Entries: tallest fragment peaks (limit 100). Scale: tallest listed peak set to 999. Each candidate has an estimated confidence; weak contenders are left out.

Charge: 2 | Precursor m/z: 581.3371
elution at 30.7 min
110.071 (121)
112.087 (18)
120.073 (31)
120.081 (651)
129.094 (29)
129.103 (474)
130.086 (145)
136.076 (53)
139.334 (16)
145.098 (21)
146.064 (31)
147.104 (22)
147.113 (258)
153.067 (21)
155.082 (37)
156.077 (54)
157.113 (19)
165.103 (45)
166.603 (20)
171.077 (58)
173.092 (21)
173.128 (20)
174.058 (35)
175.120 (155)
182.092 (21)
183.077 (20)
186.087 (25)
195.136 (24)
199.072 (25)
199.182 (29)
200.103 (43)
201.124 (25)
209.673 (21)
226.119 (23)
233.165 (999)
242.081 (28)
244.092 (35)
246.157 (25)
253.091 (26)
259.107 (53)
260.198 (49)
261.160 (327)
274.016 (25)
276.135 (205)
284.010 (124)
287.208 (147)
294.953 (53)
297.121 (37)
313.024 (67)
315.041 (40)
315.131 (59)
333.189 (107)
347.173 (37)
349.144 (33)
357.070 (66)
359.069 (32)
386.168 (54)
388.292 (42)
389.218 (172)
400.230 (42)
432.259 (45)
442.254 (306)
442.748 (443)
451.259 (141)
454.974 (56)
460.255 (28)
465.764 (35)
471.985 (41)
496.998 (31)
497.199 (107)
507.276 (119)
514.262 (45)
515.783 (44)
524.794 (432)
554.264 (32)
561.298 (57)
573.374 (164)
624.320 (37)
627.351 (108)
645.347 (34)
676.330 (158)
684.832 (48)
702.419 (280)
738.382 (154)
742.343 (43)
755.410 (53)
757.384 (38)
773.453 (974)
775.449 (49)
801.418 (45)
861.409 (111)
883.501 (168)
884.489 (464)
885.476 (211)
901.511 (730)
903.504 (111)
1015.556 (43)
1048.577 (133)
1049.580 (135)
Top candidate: IFQAENAKIK (confidence 99%)
Modifications: none
Molecular formula: C53H88N14O15
Source protein: Exocyst complex component 8 (EXOC8, Q8IYI6)
Residues: 261-270
Species: Homo sapiens
Measured neutral mass: 1160.660 Da
Residues the ladder does not order: N6-A7
What each peak is: 147.113: y1; 260.198: y2; 388.292: y3; 573.374: y5; 702.419: y6; 773.453: y7; 901.511: y8; 451.259: y8²⁺; 1048.577: y9; 524.794: y9²⁺; 261.160: b2; 389.218: b3; 460.255: b4; 1015.556: b9; 129.103: y1-H2O; 130.086: y1-NH3; 883.501: y8-H2O; 884.489: y8-NH3; 442.254: y8-H2O²⁺; 442.748: y8-NH3²⁺; 515.783: y9-H2O²⁺; 233.165: a2; 432.259: a4; 186.087: internal NA; 200.103: internal QA; 244.092: internal EN; 276.135: internal FQ; 297.121: internal AEN-H2O; 315.131: internal AEN; 347.173: internal FQA; 386.168: internal AENA; 120.081: Imm-F; 1049.580: y9 iso1

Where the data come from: Species sampled: Homo sapiens. Digested with trypsin. These are HCD spectra.